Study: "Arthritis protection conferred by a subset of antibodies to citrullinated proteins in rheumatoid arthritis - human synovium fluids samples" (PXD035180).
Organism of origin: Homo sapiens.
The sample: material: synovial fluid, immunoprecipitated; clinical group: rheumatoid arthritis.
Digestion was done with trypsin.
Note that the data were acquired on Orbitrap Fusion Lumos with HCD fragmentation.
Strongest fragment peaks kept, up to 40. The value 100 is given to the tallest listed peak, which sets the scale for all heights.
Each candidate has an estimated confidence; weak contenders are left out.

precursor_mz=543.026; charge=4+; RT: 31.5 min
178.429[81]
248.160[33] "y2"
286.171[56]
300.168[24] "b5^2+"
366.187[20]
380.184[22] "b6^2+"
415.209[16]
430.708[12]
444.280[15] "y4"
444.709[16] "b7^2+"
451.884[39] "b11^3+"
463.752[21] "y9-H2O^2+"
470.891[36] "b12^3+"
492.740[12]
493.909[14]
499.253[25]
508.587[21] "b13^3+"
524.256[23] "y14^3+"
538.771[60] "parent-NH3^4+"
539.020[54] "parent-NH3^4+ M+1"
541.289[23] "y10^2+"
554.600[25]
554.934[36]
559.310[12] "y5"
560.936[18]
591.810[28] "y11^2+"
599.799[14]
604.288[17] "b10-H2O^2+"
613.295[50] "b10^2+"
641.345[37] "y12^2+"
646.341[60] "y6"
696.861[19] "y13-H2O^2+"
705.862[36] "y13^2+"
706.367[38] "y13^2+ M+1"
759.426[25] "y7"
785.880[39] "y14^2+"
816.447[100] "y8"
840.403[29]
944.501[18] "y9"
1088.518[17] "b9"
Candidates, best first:
1) HKVYAC[Carbamidomethyl]EVTHQGLSS[Formyl]PVTK	high, 85%
Molecular formula: C94H149N27O30S
Theoretical neutral mass: 2168.0684 Da
Bonds covered: 12 of 18
Precursor neutral mass: 2168.075 Da
Order not fixed by the main ion series: H1-A5, P16-V17, T18-K19